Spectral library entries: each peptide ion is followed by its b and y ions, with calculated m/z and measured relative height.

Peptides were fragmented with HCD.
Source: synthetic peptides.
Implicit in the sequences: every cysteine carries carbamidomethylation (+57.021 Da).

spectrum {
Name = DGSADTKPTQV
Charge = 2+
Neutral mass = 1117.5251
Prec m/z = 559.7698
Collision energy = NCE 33
ProductMz | Abund | annotation
444.2453 | 1.000 | y4
260.0877 | 0.910 | b3
788.4149 | 0.790 | y7
173.0557 | 0.540 | b2
673.3879 | 0.530 | y6
859.4520 | 0.480 | y8
572.3402 | 0.270 | y5
502.2564 | 0.260 | y10(2+)
118.0863 | 0.200 | y1
246.1448 | 0.190 | y2
331.1248 | 0.170 | b4
873.3948 | 0.150 | b9
1001.4534 | 0.140 | b10
547.1995 | 0.130 | b6
446.1518 | 0.100 | b5
946.4840 | 0.090 | y9
}

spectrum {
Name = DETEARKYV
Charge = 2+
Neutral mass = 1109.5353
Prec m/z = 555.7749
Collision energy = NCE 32
ProductMz | Abund | annotation
866.4730 | 1.000 | y7
636.3828 | 0.600 | y5
245.0768 | 0.560 | b2
433.7402 | 0.520 | y7(2+)
765.4254 | 0.510 | y6
830.4003 | 0.380 | b7
497.2354 | 0.300 | b8(2+)
498.2614 | 0.260 | y8(2+)
281.1496 | 0.220 | y2
346.1245 | 0.130 | b3
565.3456 | 0.120 | y4
702.3053 | 0.070 | b6
118.0863 | 0.060 | y1
409.2445 | 0.060 | y3
318.6950 | 0.050 | y5(2+)
993.4636 | 0.040 | b8
}

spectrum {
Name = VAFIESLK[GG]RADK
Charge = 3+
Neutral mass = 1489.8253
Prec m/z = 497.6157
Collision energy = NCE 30
ProductMz | Abund | annotation
660.8671 | 1.000 | y10(2+)
696.3857 | 0.700 | y11(2+)
587.3329 | 0.360 | y9(2+)
530.7909 | 0.320 | y8(2+)
171.1128 | 0.180 | b2
1060.5746 | 0.110 | y8
466.2696 | 0.090 | y7(2+)
931.5320 | 0.090 | y7
147.1128 | 0.060 | y1
731.4158 | 0.050 | y5
262.1397 | 0.030 | y2
318.1812 | 0.030 | b3
489.2780 | 0.030 | y4
333.1768 | 0.020 | y3
844.4999 | 0.020 | y6
1173.6586 | 0.010 | y9
}

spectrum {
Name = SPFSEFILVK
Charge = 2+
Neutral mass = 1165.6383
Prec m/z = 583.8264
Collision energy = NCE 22
ProductMz | Abund | annotation
540.3104 | 1.000 | y9(2+)
835.4924 | 0.770 | y7
982.5608 | 0.770 | y8
491.7840 | 0.660 | y8(2+)
185.0921 | 0.460 | b2
332.1605 | 0.320 | b3
748.4603 | 0.280 | y6
147.1128 | 0.270 | y1
619.4178 | 0.200 | y5
359.2653 | 0.190 | y3
246.1812 | 0.160 | y2
419.1925 | 0.140 | b4
1020.5400 | 0.140 | b9
921.4716 | 0.130 | b8
808.3876 | 0.110 | b7
548.2351 | 0.100 | b5
472.3493 | 0.080 | y4
695.3035 | 0.060 | b6
}

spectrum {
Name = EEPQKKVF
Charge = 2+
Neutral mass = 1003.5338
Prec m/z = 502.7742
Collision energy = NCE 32
ProductMz | Abund | annotation
373.7316 | 1.000 | y6(2+)
746.4559 | 0.400 | y6
166.0863 | 0.320 | y1
259.0925 | 0.160 | b2
521.3446 | 0.160 | y4
393.2496 | 0.080 | y3
265.1547 | 0.070 | y2
420.2347 | 0.060 | b7(2+)
649.4032 | 0.050 | y5
839.4622 | 0.050 | b7
740.3937 | 0.030 | b6
438.2529 | 0.020 | y7(2+)
}

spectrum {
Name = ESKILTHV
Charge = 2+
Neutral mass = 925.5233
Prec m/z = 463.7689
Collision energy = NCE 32
ProductMz | Abund | annotation
255.1452 | 1.000 | y2
582.3610 | 0.650 | y5
469.2769 | 0.640 | y4
356.1928 | 0.590 | y3
118.0863 | 0.360 | y1
405.2294 | 0.310 | b7(2+)
355.7316 | 0.170 | y6(2+)
399.2476 | 0.150 | y7(2+)
710.4559 | 0.140 | y6
458.2609 | 0.100 | b4
672.3926 | 0.060 | b6
345.1768 | 0.040 | b3
571.3450 | 0.040 | b5
217.0819 | 0.030 | b2
797.4880 | 0.030 | y7
}